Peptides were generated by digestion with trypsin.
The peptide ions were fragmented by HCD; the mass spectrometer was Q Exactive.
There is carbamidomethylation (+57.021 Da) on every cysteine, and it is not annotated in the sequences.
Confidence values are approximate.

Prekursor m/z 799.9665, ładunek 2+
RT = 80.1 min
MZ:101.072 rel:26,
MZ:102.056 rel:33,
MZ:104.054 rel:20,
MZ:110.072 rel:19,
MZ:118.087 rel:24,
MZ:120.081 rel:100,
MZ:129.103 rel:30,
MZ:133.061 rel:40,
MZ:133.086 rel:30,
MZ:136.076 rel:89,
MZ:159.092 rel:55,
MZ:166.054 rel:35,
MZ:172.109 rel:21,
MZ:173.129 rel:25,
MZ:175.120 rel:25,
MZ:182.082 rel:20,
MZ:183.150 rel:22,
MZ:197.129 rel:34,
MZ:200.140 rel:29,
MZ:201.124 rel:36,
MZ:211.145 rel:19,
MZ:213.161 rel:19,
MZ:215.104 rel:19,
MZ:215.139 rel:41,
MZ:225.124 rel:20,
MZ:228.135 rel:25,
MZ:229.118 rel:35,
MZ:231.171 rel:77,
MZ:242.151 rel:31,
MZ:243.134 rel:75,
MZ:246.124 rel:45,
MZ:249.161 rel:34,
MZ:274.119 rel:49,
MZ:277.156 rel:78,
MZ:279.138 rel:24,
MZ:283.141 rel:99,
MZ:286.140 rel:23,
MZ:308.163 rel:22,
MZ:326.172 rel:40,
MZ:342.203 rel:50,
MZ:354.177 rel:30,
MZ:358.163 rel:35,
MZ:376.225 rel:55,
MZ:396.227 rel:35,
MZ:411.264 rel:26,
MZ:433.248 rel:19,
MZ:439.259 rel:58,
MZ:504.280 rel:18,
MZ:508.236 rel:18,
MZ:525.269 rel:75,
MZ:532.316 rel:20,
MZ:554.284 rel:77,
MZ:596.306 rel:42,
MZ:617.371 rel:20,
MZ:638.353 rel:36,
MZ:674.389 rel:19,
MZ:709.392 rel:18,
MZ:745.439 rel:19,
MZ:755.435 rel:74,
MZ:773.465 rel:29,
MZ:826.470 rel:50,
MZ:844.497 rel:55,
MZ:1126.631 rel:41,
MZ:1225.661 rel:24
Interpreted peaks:
101.072: immonium Q
102.056: immonium E
118.087: y1
136.076: immonium Y
213.161: y2-18
228.135: int(GVA)
231.171: y2
249.161: a2
277.156: b2
283.141: int(PGQ)
342.203: y3-18
354.177: int(APGQ)
376.225: b3
396.227: int(PGQL)
525.269: int(PGQLE)
617.371: b5
638.353: int(PGQLEL)
674.389: b6
755.435: y7
773.465: b7
826.470: y8
844.497: b8
1126.631: b11
Match: YLVLQGVAPGQLELV (high)
Mods: none | Elemental formula: C75H123N17O21 | Precursor mass error: +6.6 ppm | Explained intensity: 44% | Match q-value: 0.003 | Neutral mass: 1597.918 Da | Peptide ends: one end was not made by the enzyme | Order not shown by the fragments: Y1-L2, L4-Q5, P9-Q11, L12-E13